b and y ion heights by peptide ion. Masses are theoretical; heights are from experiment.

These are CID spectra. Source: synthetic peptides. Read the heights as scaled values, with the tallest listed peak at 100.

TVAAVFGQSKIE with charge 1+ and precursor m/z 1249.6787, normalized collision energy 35
389.239, 1% [y3] / 442.266, 2% [b5] / 476.271, 2% [y4] / 589.334, 3% [b6] / 604.330, 2% [y5] / 646.356, 2% [b7] / 661.352, 18% [y6] / 774.414, 5% [b8] / 808.420, 16% [y7] / 861.446, 12% [b9] /
907.488, 6% [y8] / 978.525, 7% [y9] / 989.541, 14% [b10] / 1049.563, 12% [y10] / 1102.625, 100% [b11] / 1148.631, 1% [y11]

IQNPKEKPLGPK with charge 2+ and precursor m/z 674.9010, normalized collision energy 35
242.150, 20% [b2] / 244.166, 4% [y2] / 301.187, 7% [y3] / 356.193, 16% [b3] / 384.734, 1% [y7^2] / 414.271, 2% [y4] / 419.743, 1% [b7^2] / 448.782, 13% [y8^2] / 453.246, 1% [b4] / 468.269, 1% [b8^2] /
497.308, 19% [y9^2] / 511.324, 24% [y5] / 524.811, 1% [b9^2] / 554.330, 84% [y10^2] / 581.341, 4% [b5] / 618.359, 9% [y11^2] / 639.419, 31% [y6] / 710.383, 15% [b6] / 768.461, 19% [y7] / 838.478, 8% [b7] /
896.556, 8% [y8] / 935.531, 1% [b8] / 993.609, 100% [y9] / 1048.615, 9% [b9] / 1105.636, 10% [b10] / 1107.652, 38% [y10] / 1202.689, 1% [b11] / 1235.711, 1% [y11]

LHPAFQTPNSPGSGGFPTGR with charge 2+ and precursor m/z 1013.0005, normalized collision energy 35
333.188, 1% [y3] / 419.240, 2% [b4] / 430.241, 11% [y4] / 466.733, 2% [y10^2] / 510.249, 1% [y11^2] / 566.309, 3% [b5] / 567.270, 1% [y12^2] / 577.309, 2% [y5] / 624.312, 2% [b12^2] / 634.331, 4% [y6] /
666.321, 2% [y14^2] / 691.352, 4% [y7] / 694.367, 9% [b6] / 696.339, 3% [b14^2] / 730.350, 3% [y15^2] / 778.384, 6% [y8] / 795.415, 29% [b7] / 798.384, 8% [b16^2] / 803.884, 4% [y16^2] / 835.406, 4% [y9] /
839.403, 3% [y17^2] / 887.929, 100% [y18^2] / 892.468, 2% [b8] / 897.434, 5% [b18^2] / 932.458, 24% [y10] / 956.458, 13% [y19^2] / 1006.510, 1% [b9] / 1019.490, 5% [y11] / 1093.542, 7% [b10] / 1133.533, 3% [y12] /
1230.586, 60% [y13] / 1247.617, 1% [b12] / 1331.634, 18% [y14] / 1334.649, 2% [b13] / 1391.670, 1% [b14] / 1448.692, 1% [b15] / 1459.692, 4% [y15] / 1595.760, 4% [b16] / 1606.761, 5% [y16] / 1677.798, 3% [y17] /
1774.851, 15% [y18] / 1793.861, 1% [b18] / 1850.882, 1% [b19]

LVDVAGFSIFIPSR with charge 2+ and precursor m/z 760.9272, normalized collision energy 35
213.160, 1% [b2] / 262.151, 1% [y2] / 328.187, 7% [b3] / 359.204, 100% [y3] / 410.240, 1% [y7^2] / 427.255, 5% [b4] / 472.288, 59% [y4] / 483.774, 1% [y8^2] / 498.292, 12% [b5] / 512.285, 1% [y9^2] /
547.803, 1% [y10^2] / 555.314, 4% [b6] / 597.338, 1% [y11^2] / 619.356, 43% [y5] / 654.851, 2% [y12^2] / 702.382, 19% [b7] / 704.385, 2% [y13^2] / 732.440, 20% [y6] / 789.414, 8% [b8] / 819.472, 36% [y7] /
902.498, 14% [b9] / 966.541, 15% [y8] / 1023.562, 50% [y9] / 1049.567, 35% [b10] / 1094.599, 27% [y10] / 1162.651, 70% [b11] / 1193.668, 3% [y11] / 1259.703, 1% [b12] / 1308.695, 7% [y12] / 1346.735, 1% [b13]

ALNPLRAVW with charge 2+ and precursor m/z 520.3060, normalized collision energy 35
185.128, 8% [b2] / 205.097, 36% [y1] / 266.156, 1% [y4^2] / 299.171, 16% [b3] / 304.166, 4% [y2] / 333.208, 1% [b6^2] / 368.727, 2% [b7^2] / 371.224, 2% [y6^2] / 375.203, 3% [y3] / 396.224, 1% [b4] /
418.261, 26% [b8^2] / 428.245, 52% [y7^2] / 484.787, 2% [y8^2] / 509.308, 1% [b5] / 531.304, 3% [y4] / 644.388, 2% [y5] / 665.409, 6% [b6] / 736.446, 5% [b7] / 741.441, 59% [y6] / 835.515, 100% [b8] /
855.484, 25% [y7]

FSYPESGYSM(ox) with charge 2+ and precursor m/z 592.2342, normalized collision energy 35
166.053, 1% [y1] / 235.108, 5% [b2] / 253.085, 24% [y2] / 398.171, 9% [b3] / 416.149, 8% [y3] / 473.170, 19% [y4] / 495.224, 6% [b4] / 560.202, 100% [y5] / 624.266, 20% [b5] / 689.245, 2% [y6] /
711.298, 11% [b6] / 768.320, 7% [b7] / 786.297, 42% [y7] / 931.383, 40% [b8] / 949.361, 2% [y8] / 1018.415, 19% [b9] / 1036.393, 2% [y9]

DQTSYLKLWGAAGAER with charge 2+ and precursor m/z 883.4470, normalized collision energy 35
304.162, 1% [y2] / 345.140, 2% [b3] / 375.199, 1% [y3] / 409.201, 1% [y8^2] / 432.173, 6% [b4] / 432.220, 6% [y4] / 475.253, 1% [b8^2] / 503.257, 7% [y5] / 529.791, 3% [y10^2] / 568.293, 1% [b9^2] /
574.294, 7% [y6] / 586.333, 1% [y11^2] / 595.236, 2% [b5] / 631.316, 43% [y7] / 632.322, 12% [b11^2] / 667.841, 4% [b12^2] / 667.864, 4% [y12^2] / 696.351, 1% [b13^2] / 708.320, 10% [b6] / 711.380, 7% [y13^2] /
761.904, 15% [y14^2] / 796.391, 1% [b15^2] / 817.395, 100% [y8] / 825.934, 54% [y15^2] / 836.415, 3% [b7] / 930.479, 61% [y9] / 949.499, 25% [b8] / 1058.574, 35% [y10] / 1135.578, 19% [b9] / 1171.658, 22% [y11] /
1192.600, 3% [b10] / 1263.637, 2% [b11] / 1334.674, 11% [b12] / 1334.722, 11% [y12] / 1391.695, 1% [b13] / 1421.754, 5% [y13] / 1462.733, 1% [b14] / 1522.801, 3% [y14] / 1591.775, 3% [b15]

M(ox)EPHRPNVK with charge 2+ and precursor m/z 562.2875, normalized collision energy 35
229.142, 2% [y4^2] / 246.181, 5% [y2] / 277.085, 27% [b2] / 307.193, 5% [y5^2] / 360.224, 8% [y3] / 374.138, 5% [b3] / 424.248, 100% [y7^2] / 439.701, 23% [b7^2] / 457.277, 60% [y4] / 488.770, 20% [y8^2] /
489.235, 52% [b8^2] / 511.197, 10% [b4] / 613.378, 15% [y5] / 667.298, 63% [b5] / 750.437, 26% [y6] / 847.490, 86% [y7] / 878.394, 17% [b7] / 976.532, 4% [y8] / 977.462, 17% [b8]

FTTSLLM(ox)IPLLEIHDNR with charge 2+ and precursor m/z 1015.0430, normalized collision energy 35
289.162, 2% [y2] / 350.171, 1% [b3] / 404.189, 2% [y3] / 437.203, 1% [b4] / 505.275, 1% [y8^2] / 541.248, 8% [y4] / 550.287, 2% [b5] / 553.801, 1% [y9^2] / 610.343, 2% [y10^2] / 654.332, 9% [y5] /
663.371, 2% [b6] / 683.861, 1% [y11^2] / 740.403, 4% [y12^2] / 783.374, 13% [y6] / 796.945, 3% [y13^2] / 810.407, 4% [b7] / 813.452, 1% [b14^2] / 840.461, 5% [y14^2] / 870.966, 5% [b15^2] / 890.985, 5% [y15^2] /
896.458, 7% [y7] / 923.491, 8% [b8] / 927.987, 1% [b16^2] / 941.509, 2% [y16^2] / 1009.543, 1% [y8] / 1020.543, 1% [b9] / 1106.595, 100% [y9] / 1133.627, 3% [b10] / 1219.679, 18% [y10] / 1246.712, 3% [b11] /
1366.715, 17% [y11] / 1375.754, 2% [b12] / 1479.799, 11% [y12] / 1488.838, 3% [b13] / 1592.883, 1% [y13] / 1625.897, 3% [b14] / 1679.915, 1% [y14] / 1740.924, 5% [b15] / 1780.963, 1% [y15] / 1854.967, 1% [b16] /
1882.010, 1% [y16]